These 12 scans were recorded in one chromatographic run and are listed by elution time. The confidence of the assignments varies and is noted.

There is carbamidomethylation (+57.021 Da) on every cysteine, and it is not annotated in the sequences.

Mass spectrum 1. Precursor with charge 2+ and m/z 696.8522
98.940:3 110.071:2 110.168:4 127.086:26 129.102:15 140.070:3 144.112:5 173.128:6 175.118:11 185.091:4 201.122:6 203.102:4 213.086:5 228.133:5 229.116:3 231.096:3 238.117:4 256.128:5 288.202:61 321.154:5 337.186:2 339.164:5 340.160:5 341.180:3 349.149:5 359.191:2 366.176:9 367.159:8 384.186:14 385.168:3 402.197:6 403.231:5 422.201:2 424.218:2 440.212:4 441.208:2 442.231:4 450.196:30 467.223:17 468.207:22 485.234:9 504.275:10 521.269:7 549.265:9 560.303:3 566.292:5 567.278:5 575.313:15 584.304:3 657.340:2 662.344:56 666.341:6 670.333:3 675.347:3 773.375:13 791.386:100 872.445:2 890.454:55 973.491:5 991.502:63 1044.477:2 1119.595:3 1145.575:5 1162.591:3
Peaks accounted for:
* 175.118 = y(1) +R
* 288.202 = y(2) +I
* 403.231 = y(3) +D
* 504.275 = y(4) +T
* 575.313 = y(5) +A
* 662.344 = y(6) +S
* 791.386 = y(7) +E
* 890.454 = y(8) +V
* 991.502 = y(9) +T
* 1162.591 = y(10) +K(+43.01)
* 231.096 = b(2) +ET
* 402.197 = b(3) +K(+43.01)
* 773.375 = y(7)-H2O
* 872.445 = y(8)-H2O
* 973.491 = y(9)-H2O
* 1145.575 = y(10)-NH3
* 213.086 = b(2)-H2O
* 384.186 = b(3)-H2O
* 385.168 = b(3)-NH3
* 485.234 = b(4)-H2O
* 584.304 = b(5)-H2O
* 203.102 = a(2)
* 173.128 = internal-TV-CO
* 201.122 = internal-TV
* 229.116 = internal-VE
Peptide call: ETK(+43.01)TVESATDIR
P(correct): 90%
Also possible: none in contention
PTMs: carbamylation on K3
Cleavages seen: 10 of 11
Precursor neutral mass: 1391.690 Da
Residues the ladder does not order: E1-T2

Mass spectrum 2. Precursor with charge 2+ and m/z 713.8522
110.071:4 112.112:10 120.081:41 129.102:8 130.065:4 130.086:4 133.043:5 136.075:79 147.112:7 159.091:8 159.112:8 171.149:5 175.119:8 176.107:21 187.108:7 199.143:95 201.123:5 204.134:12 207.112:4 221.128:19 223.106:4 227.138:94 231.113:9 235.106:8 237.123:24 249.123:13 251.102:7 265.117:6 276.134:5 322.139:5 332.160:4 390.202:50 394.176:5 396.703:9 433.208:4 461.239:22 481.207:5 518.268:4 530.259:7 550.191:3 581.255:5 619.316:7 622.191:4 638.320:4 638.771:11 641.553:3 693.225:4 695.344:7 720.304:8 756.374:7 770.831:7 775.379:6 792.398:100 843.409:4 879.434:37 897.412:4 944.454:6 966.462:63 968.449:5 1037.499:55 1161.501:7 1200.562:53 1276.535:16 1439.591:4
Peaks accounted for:
* 175.119 = y(1) +R
* 638.320 = y(6)
* 695.344 = y(7) +G
* 792.398 = y(8) +P
* 396.703 = y(8)(2+)
* 879.434 = y(9) +S
* 966.462 = y(10) +S
* 1037.499 = y(11) +A
* 1200.562 = y(12) +Y
* 227.138 = b(2) +(+26.02)-SL
* 390.202 = b(3) +Y
* 461.239 = b(4) +A
* 775.379 = y(8)-NH3
* 530.259 = b(5)-H2O
* 199.143 = a(2)
* 207.112 = internal-YA-CO
* 235.106 = internal-YA
* 322.139 = internal-YAS
* 136.075 = Imm-Y
Peptide call: (+26.02)-SLYASSPGGAYATR
P(correct): 80%
Also possible: none in contention
Precursor neutral mass: 1425.690 Da

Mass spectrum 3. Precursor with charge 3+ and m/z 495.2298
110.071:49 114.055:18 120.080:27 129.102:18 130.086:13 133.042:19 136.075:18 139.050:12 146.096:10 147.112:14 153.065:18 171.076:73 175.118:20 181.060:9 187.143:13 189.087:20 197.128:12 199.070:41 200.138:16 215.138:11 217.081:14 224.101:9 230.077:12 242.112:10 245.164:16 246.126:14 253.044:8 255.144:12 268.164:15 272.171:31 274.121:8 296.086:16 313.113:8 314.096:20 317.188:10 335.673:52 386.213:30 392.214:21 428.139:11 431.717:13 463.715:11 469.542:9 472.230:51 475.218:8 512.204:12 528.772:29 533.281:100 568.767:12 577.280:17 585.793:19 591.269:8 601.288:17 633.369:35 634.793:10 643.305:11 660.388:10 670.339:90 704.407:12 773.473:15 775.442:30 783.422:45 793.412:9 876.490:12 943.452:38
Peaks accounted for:
* 175.118 = y(1) +R
* 272.171 = y(2) +P
* 386.213 = y(3) +N
* 533.281 = y(4) +F
* 670.339 = y(5) +H
* 335.673 = y(5)(2+)
* 783.422 = y(6) +L
* 392.214 = y(6)(2+)
* 943.452 = y(7) +C
* 472.230 = y(7)(2+)
* 528.772 = y(8)(2+) +L
* 585.793 = y(9)(2+) +N
* 643.305 = y(10)(2+) +D
* 199.070 = b(2) +(+26.02)-DG
* 314.096 = b(3) +D
* 428.139 = b(4) +N
* 255.144 = y(2)-NH3
* 463.715 = y(7)-NH3(2+)
* 577.280 = y(9)-NH3(2+)
* 634.793 = y(10)-NH3(2+)
* 181.060 = b(2)-H2O
* 296.086 = b(3)-H2O
* 114.055 = a(1)
* 171.076 = a(2)
* 230.077 = internal-DN
* 246.126 = internal-LC-CO
* 274.121 = internal-LC
* 110.071 = Imm-H
* 120.080 = Imm-F
* 133.042 = Imm-C(cam)
Peptide call: (+26.02)-DGDNLCLHFNPR
P(correct): 85%
Also possible: none in contention
PTMs: an acetaldehyde adduct on the N-terminus
Cleavages seen: 10 of 11
Precursor neutral mass: 1482.668 Da
Residues the ladder does not order: D1-G2

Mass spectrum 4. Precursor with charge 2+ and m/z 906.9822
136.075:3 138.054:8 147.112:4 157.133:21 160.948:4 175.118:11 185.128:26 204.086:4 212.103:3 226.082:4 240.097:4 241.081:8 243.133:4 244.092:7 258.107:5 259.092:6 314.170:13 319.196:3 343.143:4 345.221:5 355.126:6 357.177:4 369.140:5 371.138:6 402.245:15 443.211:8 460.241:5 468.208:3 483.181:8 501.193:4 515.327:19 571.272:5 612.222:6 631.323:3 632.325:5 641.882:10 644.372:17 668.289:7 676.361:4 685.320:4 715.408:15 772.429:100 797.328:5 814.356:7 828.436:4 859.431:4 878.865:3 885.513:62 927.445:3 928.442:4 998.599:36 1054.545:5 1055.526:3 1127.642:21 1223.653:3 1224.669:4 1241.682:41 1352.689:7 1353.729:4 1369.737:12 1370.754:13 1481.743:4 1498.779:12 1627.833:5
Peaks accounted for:
* 175.118 = y(1) +R
* 345.221 = y(3) +GL
* 402.245 = y(4) +G
* 515.327 = y(5) +L
* 644.372 = y(6) +E
* 715.408 = y(7) +A
* 772.429 = y(8) +G
* 885.513 = y(9) +L
* 998.599 = y(10) +L
* 1127.642 = y(11) +E
* 1241.682 = y(12) +N
* 1369.737 = y(13) +Q
* 1498.779 = y(14) +E
* 1627.833 = y(15) +E
* 185.128 = b(2) +AL
* 314.170 = b(3) +E
* 443.211 = b(4) +E
* 571.272 = b(5) +Q
* 685.320 = b(6) +N
* 814.356 = b(7) +E
* 927.445 = b(8) +L
* 1224.669 = y(12)-NH3
* 676.361 = y(13)-H2O(2+)
* 1481.743 = y(14)-NH3
* 668.289 = b(6)-NH3
* 797.328 = b(7)-NH3
* 157.133 = a(2)
* 226.082 = internal-NE-H2O
* 240.097 = internal-EQ-H2O
* 241.081 = internal-EE-H2O
* 243.133 = internal-LE
* 244.092 = internal-NE
* 258.107 = internal-EQ
* 259.092 = internal-EE
* 357.177 = internal-NEL
* 501.193 = internal-EEQN
* 928.442 = b(8) iso1
Peptide call: ALEEQNELLGAELGGLR isolated at M+1
P(correct): 99%
Also possible: none in contention
PTMs: none
Cleavages seen: 14 of 16
Precursor neutral mass: 1811.950 Da (M+1 peak)
Residues the ladder does not order: A1-L2, G15-L16

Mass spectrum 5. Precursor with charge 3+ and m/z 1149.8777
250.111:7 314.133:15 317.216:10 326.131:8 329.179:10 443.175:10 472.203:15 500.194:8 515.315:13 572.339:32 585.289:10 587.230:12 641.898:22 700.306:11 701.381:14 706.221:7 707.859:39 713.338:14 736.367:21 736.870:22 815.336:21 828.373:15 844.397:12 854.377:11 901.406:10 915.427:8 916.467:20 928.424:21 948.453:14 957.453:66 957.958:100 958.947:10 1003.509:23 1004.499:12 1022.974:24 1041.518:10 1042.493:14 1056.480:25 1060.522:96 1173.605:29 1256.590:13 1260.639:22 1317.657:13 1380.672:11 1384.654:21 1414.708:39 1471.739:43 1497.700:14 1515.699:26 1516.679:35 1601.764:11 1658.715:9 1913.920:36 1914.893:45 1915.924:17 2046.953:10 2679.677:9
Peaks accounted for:
* 317.216 = y(3) +GLK
* 515.315 = y(5) +PT
* 572.339 = y(6) +G
* 701.381 = y(7) +E
* 916.467 = y(9) +SQ
* 1003.509 = y(10) +S
* 1060.522 = y(11) +G
* 1173.605 = y(12) +L
* 1260.639 = y(13) +S
* 1317.657 = y(14) +G
* 1414.708 = y(15) +P
* 707.859 = y(15)(2+)
* 1471.739 = y(16) +G
* 736.367 = y(16)(2+)
* 844.397 = y(18)(2+) +SE
* 1913.920 = y(20) +PE
* 957.453 = y(20)(2+)
* 815.336 = b(8)
* 928.424 = b(9) +L
* 1056.480 = b(10) +Q
* 1256.590 = b(12) +SL
* 1384.654 = b(13) +Q
* 948.453 = y(20)-H2O(2+)
* 326.131 = b(3)-H2O
* 314.133 = internal-PES
* 329.179 = internal-LQS
* 443.175 = internal-PESE
* 472.203 = internal-PSTGE
* 500.194 = internal-PESEG
* 585.289 = internal-PSTGEL
* 736.870 = y(16)(2+) iso1
* 957.958 = y(20)(2+) iso1
Peptide call: EVDPSTGELQSLQM(+15.99)PESEGPGSLGSSQEGPTGLK isolated at M+3
P(correct): 98%
Also possible: none in contention
PTMs: oxidation on M14
Cleavages seen: 19 of 33
Precursor neutral mass: 3446.611 Da (M+3 peak)
Residues the ladder does not order: E1-E8, S11-L12, P15-E16, S17-E18, S26-Q27, P30-T31, G32-K34

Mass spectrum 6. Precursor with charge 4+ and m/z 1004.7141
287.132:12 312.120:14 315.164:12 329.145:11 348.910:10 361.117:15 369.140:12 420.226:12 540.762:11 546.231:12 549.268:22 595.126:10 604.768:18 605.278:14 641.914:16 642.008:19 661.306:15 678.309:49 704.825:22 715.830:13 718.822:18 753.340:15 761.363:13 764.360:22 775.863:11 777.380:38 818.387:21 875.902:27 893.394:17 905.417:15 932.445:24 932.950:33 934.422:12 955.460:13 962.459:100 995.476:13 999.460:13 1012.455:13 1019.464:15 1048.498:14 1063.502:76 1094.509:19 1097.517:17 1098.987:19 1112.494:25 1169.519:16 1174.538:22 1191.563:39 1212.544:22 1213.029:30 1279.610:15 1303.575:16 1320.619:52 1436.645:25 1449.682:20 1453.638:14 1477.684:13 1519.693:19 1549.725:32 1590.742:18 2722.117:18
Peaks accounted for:
* 420.226 = y(3) +CLK
* 549.268 = y(4) +E
* 678.309 = y(5) +E
* 777.380 = y(6) +V
* 962.459 = y(8) +GQ
* 1063.502 = y(9) +T
* 1191.563 = y(10) +Q
* 1320.619 = y(11) +E
* 1519.693 = y(13) +AQ
* 1590.742 = y(14) +A
* 1436.645 = b(12)
* 718.822 = b(12)(2+)
* 1549.725 = b(13) +I
* 875.902 = b(15)(2+) +SN
* 932.445 = b(16)(2+) +L
* 1012.455 = b(17)(2+) +C
* 1112.494 = b(19)(2+) +AE
* 1212.544 = b(21)(2+) +EA
* 1174.538 = y(10)-NH3
* 1303.575 = y(11)-NH3
* 715.830 = y(12)-H2O(2+)
* 287.132 = internal-QTG
* 315.164 = internal-ISN
* 329.145 = internal-AQE
* 361.117 = internal-CAE
* 932.950 = b(16)(2+) iso1
Peptide call: LDPQLQLHCSDEISNLCAEEAAAQEQTGQVEECLK isolated at M+2
P(correct): 90%
Also possible: none in contention
PTMs: only the fixed ones
Cleavages seen: 16 of 34
Precursor neutral mass: 4014.827 Da (M+2 peak)
Residues the ladder does not order: L1-E12, S14-N15, A18-E19, E20-A21, A23-Q24, G28-Q29, C33-K35

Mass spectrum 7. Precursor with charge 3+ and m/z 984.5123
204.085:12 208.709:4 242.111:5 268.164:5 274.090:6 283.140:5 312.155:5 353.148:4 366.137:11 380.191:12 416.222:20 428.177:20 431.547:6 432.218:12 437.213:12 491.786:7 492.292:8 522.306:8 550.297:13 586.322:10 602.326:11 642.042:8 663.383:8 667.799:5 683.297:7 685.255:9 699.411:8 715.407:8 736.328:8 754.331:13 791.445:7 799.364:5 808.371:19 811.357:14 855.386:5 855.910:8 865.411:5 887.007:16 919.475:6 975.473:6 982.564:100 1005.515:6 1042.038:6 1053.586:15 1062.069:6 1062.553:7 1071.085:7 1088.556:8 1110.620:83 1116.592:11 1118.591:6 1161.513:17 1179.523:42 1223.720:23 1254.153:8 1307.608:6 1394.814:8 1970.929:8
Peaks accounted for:
* 432.218 = y(4)
* 602.326 = y(6) +GL
* 715.407 = y(7) +L
* 982.564 = y(10) +PGI
* 491.786 = y(10)(2+)
* 1110.620 = y(12) +GA
* 1223.720 = y(13) +L
* 887.007 = y(19)(2+)
* 1071.085 = y(23)(2+)
* 242.111 = b(3) +GPS
* 428.177 = b(5) +GE
* 683.297 = b(8) +PGT
* 754.331 = b(9) +A
* 811.357 = b(10) +G
* 1179.523 = b(14)
* 1062.069 = y(23)-H2O(2+)
* 1254.153 = y(28)-NH3(2+)
* 736.328 = b(9)-H2O
* 1161.513 = b(14)-H2O
* 268.164 = internal-PGI
* 283.140 = internal-GPQ
* 380.191 = internal-PGPQ
* 437.213 = internal-PGPQG
* 550.297 = internal-PGPQGL
* 492.292 = y(10)(2+) iso1
Peptide call: GPSGEPGTAGPP(+15.99)GTPGPQGLLGAPGILGLP(+15.99)GSR
P(correct): 25%
Also possible: GPSGEPGTAGPP(+15.99)GTPGPQGLLGAP(+15.99)GILGLPGSR 10%
The doubt is over which residue is modified.
Precursor neutral mass: 2950.515 Da

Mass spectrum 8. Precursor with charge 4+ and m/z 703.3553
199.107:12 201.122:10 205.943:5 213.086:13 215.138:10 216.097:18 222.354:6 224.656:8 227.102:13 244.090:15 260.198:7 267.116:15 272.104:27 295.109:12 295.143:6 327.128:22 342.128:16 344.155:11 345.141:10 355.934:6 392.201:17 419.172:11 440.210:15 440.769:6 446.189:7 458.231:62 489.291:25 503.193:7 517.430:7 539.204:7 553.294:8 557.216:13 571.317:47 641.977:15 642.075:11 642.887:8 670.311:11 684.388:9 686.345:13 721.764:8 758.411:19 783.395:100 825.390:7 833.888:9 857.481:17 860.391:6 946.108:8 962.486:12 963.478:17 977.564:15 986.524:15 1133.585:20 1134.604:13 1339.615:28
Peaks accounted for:
* 686.345 = y(6)
* 783.395 = y(7) +P
* 392.201 = y(7)(2+)
* 1339.615 = y(12)
* 670.311 = y(12)(2+)
* 244.090 = b(3) +DGA
* 345.141 = b(4) +T
* 458.231 = b(5) +L
* 571.317 = b(6) +I
* 684.388 = b(7) +L
* 344.155 = y(3)-NH3
* 327.128 = b(4)-H2O
* 440.210 = b(5)-H2O
* 553.294 = b(6)-H2O
* 216.097 = a(3)
* 199.107 = internal-PE-CO
* 201.122 = internal-LS
* 213.086 = internal-PD
* 215.138 = internal-TL
* 227.102 = internal-PE
* 342.128 = internal-PED
* 557.216 = internal-PEDSQ
Peptide call: DGATLILSTVGVSQQPEDSQPDLPGER isolated at M+1
P(correct): 90%
Also possible: none in contention
PTMs: none
Cleavages seen: 8 of 26
Precursor neutral mass: 2809.392 Da (M+1 peak)
Residues the ladder does not order: D1-A3, S8-Q15, P16-Q20, D22-R27

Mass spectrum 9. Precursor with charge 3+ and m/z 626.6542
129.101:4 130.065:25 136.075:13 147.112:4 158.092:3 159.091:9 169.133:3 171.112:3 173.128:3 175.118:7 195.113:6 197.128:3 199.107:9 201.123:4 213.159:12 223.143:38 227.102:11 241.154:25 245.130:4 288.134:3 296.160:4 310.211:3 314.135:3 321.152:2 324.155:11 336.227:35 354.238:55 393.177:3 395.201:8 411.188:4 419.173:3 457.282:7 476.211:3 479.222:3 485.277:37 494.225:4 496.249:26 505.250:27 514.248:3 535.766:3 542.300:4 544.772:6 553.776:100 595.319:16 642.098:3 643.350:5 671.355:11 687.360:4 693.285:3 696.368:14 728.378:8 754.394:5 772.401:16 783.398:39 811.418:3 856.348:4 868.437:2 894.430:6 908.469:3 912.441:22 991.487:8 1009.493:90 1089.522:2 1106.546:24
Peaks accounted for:
* 175.118 = y(1) +R
* 395.201 = y(3) +GY
* 496.249 = y(4) +T
* 595.319 = y(5) +V
* 696.368 = y(6) +T
* 783.398 = y(7) +S
* 912.441 = y(8) +E
* 1009.493 = y(9) +P
* 505.250 = y(9)(2+)
* 1106.546 = y(10) +P
* 553.776 = y(10)(2+)
* 241.154 = b(2) +(+26.02)-IT
* 354.238 = b(3) +I
* 485.277 = b(4) +M
* 671.355 = b(5) +W
* 772.401 = b(6) +T
* 158.092 = y(1)-NH3
* 321.152 = y(2)-NH3
* 479.222 = y(4)-NH3
* 894.430 = y(8)-H2O
* 991.487 = y(9)-H2O
* 1089.522 = y(10)-NH3
* 544.772 = y(10)-H2O(2+)
* 223.143 = b(2)-H2O
* 336.227 = b(3)-H2O
* 754.394 = b(6)-H2O
* 213.159 = a(2)
* 457.282 = a(4)
* 171.112 = internal-TP-CO
* 173.128 = internal-TV-CO
* 195.113 = internal-PP
* 199.107 = internal-TP
* 201.123 = internal-TV
* 227.102 = internal-PE
* 245.130 = internal-IM
* 288.134 = internal-WT
* 296.160 = internal-TPP
* 314.135 = internal-PES
* 324.155 = internal-PPE
* 411.188 = internal-PPES
* 419.173 = internal-MWT
* 514.248 = internal-PESTV
* 136.075 = Imm-Y
* 159.091 = Imm-W
Peptide call: (+26.02)-ITIMWTPPESTVTGYR
P(correct): 90%
Also possible: none in contention
PTMs: an acetaldehyde adduct on the N-terminus
Cleavages seen: 13 of 15
Precursor neutral mass: 1876.941 Da
Residues the ladder does not order: I1-T2, G14-Y15

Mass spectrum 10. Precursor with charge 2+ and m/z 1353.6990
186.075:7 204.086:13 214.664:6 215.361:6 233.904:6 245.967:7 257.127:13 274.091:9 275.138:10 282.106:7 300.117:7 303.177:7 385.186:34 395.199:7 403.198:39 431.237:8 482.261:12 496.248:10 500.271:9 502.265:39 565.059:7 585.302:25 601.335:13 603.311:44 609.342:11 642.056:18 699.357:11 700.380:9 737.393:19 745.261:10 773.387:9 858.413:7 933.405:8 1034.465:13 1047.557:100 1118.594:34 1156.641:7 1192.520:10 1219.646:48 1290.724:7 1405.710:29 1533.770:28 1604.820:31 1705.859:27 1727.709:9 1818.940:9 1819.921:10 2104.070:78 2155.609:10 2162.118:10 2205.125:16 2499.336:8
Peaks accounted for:
* 395.199 = y(3) +GYR
* 496.248 = y(4) +T
* 609.342 = y(5) +L
* 737.393 = y(6) +Q
* 1047.557 = y(9) +PNV
* 1118.594 = y(10) +A
* 1219.646 = y(11) +T
* 1405.710 = y(12) +W
* 1533.770 = y(13) +Q
* 1604.820 = y(14) +A
* 1705.859 = y(15) +T
* 1818.940 = y(16) +L
* 2104.070 = y(19) +PTS
* 2205.125 = y(20) +T
* 275.138 = b(2) +(+26.02)-FT
* 403.198 = b(3) +Q
* 502.265 = b(4) +V
* 603.311 = b(5) +T
* 257.127 = b(2)-H2O
* 385.186 = b(3)-H2O
* 585.302 = b(5)-H2O
* 500.271 = internal-PTSLT
Peptide call: (+26.02)-FTQVTPTSLTAQWTAPNVQLTGYR
P(correct): 90%
Also possible: none in contention
PTMs: an acetaldehyde adduct on the N-terminus
Cleavages seen: 16 of 23
Precursor neutral mass: 2705.383 Da
Residues the ladder does not order: F1-T2, P6-S8, P16-V18, G22-R24

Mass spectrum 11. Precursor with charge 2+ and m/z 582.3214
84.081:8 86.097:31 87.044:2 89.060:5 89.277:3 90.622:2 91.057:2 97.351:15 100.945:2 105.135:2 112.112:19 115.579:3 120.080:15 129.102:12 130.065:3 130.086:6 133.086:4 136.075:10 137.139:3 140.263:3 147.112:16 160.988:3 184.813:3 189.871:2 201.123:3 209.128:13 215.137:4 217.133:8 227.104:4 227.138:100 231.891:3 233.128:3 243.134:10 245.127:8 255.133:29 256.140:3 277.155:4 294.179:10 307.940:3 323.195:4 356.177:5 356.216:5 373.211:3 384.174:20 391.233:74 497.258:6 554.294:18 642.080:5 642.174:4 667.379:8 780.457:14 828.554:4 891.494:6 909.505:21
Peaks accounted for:
* 147.112 = y(1) +K
* 294.179 = y(2) +F
* 391.233 = y(3) +P
* 554.294 = y(4) +Y
* 667.379 = y(5) +L
* 780.457 = y(6) +L
* 909.505 = y(7) +E
* 255.133 = b(2) +(+26.02)-DL
* 384.174 = b(3) +E
* 497.258 = b(4) +L
* 129.102 = y(1)-H2O
* 130.086 = y(1)-NH3
* 277.155 = y(2)-NH3
* 891.494 = y(7)-H2O
* 227.138 = a(2)
* 356.177 = a(3)
* 215.137 = internal-LE-CO
* 217.133 = internal-PF-CO
* 243.134 = internal-LE
* 245.127 = internal-PF
* 356.216 = internal-LEL
* 84.081 = Imm-K-NH3
* 86.097 = Imm-L/I
* 120.080 = Imm-F
* 136.075 = Imm-Y
Peptide call: (+26.02)-DLELLYPFK
P(correct): 85%
Also possible: none in contention
PTMs: an acetaldehyde adduct on the N-terminus
Cleavages seen: 7 of 8
Precursor neutral mass: 1162.628 Da
Residues the ladder does not order: D1-L2

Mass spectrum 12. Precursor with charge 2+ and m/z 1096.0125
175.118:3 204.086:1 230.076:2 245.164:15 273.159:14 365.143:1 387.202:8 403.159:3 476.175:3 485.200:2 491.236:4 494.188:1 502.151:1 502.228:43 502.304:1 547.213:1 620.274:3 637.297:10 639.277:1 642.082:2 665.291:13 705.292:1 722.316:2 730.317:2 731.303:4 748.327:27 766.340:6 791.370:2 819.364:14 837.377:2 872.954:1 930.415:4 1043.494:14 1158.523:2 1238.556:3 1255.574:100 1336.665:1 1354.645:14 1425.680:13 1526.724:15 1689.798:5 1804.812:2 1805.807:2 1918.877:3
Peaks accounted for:
* 175.118 = y(1) +R
* 491.236 = y(4) +NAM
* 930.415 = y(7) +YFE
* 1043.494 = y(8) +L
* 1158.523 = y(9) +D
* 1255.574 = y(10) +P
* 1354.645 = y(11) +V
* 1425.680 = y(12) +A
* 1526.724 = y(13) +T
* 1689.798 = y(14) +Y
* 1804.812 = y(15) +D
* 273.159 = b(2) +(+26.02)-VF
* 387.202 = b(3) +N
* 502.228 = b(4) +D
* 665.291 = b(5) +Y
* 766.340 = b(6) +T
* 837.377 = b(7) +A
* 1238.556 = y(10)-NH3
* 485.200 = b(4)-NH3
* 748.327 = b(6)-H2O
* 819.364 = b(7)-H2O
* 245.164 = a(2)
* 637.297 = a(5)
* 230.076 = internal-ND
* 494.188 = internal-NDYT
* 1805.807 = y(15) iso1
Peptide call: (+26.02)-VFNDYTAVPDLYFENAMR
P(correct): 85%
Also possible: none in contention
PTMs: an acetaldehyde adduct on the N-terminus
Cleavages seen: 12 of 17
Precursor neutral mass: 2190.010 Da
Residues the ladder does not order: V1-F2, Y12-E14, N15-M17

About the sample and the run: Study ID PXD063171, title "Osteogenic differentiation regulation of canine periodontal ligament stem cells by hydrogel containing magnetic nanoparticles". The sample material stems from Canis lupus lupus. The sample: material: periodontal ligament stem cells. Cleaved with trypsin. The instrument used was Q Exactive.